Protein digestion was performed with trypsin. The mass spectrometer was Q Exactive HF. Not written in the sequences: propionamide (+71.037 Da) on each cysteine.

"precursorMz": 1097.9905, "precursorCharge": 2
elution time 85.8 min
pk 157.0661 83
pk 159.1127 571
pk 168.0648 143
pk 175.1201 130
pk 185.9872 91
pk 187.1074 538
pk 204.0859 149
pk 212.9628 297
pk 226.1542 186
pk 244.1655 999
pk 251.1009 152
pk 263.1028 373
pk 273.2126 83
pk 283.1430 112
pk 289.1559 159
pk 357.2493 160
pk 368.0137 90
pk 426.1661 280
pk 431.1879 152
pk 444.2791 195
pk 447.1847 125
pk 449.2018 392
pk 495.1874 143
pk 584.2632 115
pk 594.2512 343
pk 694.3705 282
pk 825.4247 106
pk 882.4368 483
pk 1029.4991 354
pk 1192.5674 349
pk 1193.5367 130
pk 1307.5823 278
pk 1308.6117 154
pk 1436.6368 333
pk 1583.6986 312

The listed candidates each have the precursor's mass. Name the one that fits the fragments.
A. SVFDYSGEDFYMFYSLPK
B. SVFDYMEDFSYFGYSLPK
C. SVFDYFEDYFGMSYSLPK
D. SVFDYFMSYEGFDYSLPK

C.

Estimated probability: 99%
Assignments:
  244.1655 y2
  357.2493 y3
  444.2791 y4
  694.3705 y6
  825.4247 y7
  882.4368 y8
  1029.4991 y9
  1192.5674 y10
  1307.5823 y11
  1436.6368 y12
  1583.6986 y13
  187.1074 b2
  449.2018 b4
  226.1542 y2-H2O
  431.1879 b4-H2O
  594.2512 b5-H2O
  159.1127 a2
  251.1009 int. SY
  263.1028 int. FD
  426.1661 int. FDY